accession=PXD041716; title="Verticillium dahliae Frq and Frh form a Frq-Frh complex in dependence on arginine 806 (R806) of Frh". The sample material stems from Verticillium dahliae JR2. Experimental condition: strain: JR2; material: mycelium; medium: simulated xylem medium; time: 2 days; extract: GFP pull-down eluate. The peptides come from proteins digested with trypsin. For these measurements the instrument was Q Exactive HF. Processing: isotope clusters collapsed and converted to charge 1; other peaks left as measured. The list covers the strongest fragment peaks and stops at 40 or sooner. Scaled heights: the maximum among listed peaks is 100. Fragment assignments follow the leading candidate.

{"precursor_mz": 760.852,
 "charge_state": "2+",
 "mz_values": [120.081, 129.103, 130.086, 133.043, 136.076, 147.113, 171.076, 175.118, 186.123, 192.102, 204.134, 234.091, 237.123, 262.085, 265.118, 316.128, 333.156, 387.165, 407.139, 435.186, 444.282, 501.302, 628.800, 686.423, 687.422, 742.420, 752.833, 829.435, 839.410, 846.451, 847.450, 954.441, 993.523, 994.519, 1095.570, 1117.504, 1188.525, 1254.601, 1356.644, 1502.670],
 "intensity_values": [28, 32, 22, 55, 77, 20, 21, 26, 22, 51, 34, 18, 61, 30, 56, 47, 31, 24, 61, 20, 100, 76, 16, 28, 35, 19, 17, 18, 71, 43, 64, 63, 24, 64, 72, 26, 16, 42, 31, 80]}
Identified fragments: 175.118: y1 +R, 839.410: y8, 954.441: y9 +D, 1117.504: y10 +Y, 1188.525: y11 +A, 333.156: b3 +QGF, 316.128: b3-NH3, 387.165: b4-NH3, 120.081: imm. F, 136.076: imm. Y
Assignment: QGFAYDGGGHEVQR (medium, 80%); something unlisted (very low, 20%)